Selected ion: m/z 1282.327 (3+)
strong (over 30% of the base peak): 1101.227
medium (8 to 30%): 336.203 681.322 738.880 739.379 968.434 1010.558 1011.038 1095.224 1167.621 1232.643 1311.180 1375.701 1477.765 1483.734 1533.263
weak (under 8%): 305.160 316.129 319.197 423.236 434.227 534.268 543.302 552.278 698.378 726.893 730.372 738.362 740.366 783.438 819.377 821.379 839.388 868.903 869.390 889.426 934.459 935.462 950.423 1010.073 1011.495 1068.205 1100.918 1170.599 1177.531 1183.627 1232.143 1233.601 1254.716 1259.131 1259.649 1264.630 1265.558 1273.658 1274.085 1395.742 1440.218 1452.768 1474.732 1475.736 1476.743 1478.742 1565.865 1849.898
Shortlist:
* SGRARVH[Oxidation]VSEEGTEPEAMLQVLGPKPALPAGTEDTAK | 0.90
Mods: oxidation on H7
Theoretical neutral mass: 3843.9425 Da
Source protein: Gelsolin (GSN, P06396)
Organism: Homo sapiens
Annotated peaks:
m/z 319.197: y3+
m/z 434.227: y4+
m/z 698.378: y14++
m/z 726.893: y15++
m/z 783.438: y16++
m/z 889.426: y9+
m/z 1167.621: y23++
m/z 1170.599: y12+
m/z 1232.143: y24++
m/z 1232.643: y24++ isotope
m/z 1273.658: y25-H2O++
m/z 1311.180: y26++
m/z 1375.701: y27++
m/z 1395.742: y14+
m/z 1440.218: y28++
m/z 1452.768: y15+
m/z 1474.732: y29-H2O++
m/z 1483.734: y29++
m/z 1533.263: y30++
m/z 1565.865: y16+

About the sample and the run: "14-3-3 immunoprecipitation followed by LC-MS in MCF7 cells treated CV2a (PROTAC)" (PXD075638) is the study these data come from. The sample material stems from Homo sapiens. Sample conditions: strain: MCF7; material: cells; extract: pan-14-3-3 immunoprecipitation. The protease used was trypsin. Setup: Orbitrap Exploris 480, HCD.